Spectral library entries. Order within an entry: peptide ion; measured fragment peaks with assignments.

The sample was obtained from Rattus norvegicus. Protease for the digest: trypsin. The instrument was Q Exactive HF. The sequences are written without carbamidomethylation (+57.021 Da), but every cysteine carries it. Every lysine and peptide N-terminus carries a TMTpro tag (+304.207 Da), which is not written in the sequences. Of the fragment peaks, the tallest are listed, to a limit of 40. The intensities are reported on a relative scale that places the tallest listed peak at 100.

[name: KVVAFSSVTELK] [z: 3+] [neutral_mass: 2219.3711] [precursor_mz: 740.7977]
#Ion m/z|rel. int.|ion
230.170|19|
233.180|13|
305.214|13|tag ion
323.225|12|
451.320|49|y1
564.404|35|y2
693.446|25|y3
737.516|26|b1
794.494|56|y4
808.589|10|a2
836.584|33|b2
893.561|11|y5
935.653|48|b3
980.594|14|y6
1006.690|56|b4
1067.625|16|y7
1125.762|9|a5
1134.748|15|
1153.757|39|b5
1214.699|12|y8
1240.789|41|b6
1266.791|10|
1285.734|16|y9
1299.826|14|a7
1309.812|46|b7-18
1327.822|50|b7
1398.895|10|a8
1408.881|24|b8-18
1426.892|17|b8
1444.722|11|
1509.927|17|b9-18
1527.938|22|b9
1656.980|24|b10
1898.113|10|
1900.102|19|
1906.127|25|
2043.233|13|
2060.241|55|
2063.252|100|
2220.378|62|prec
P(correct): 99%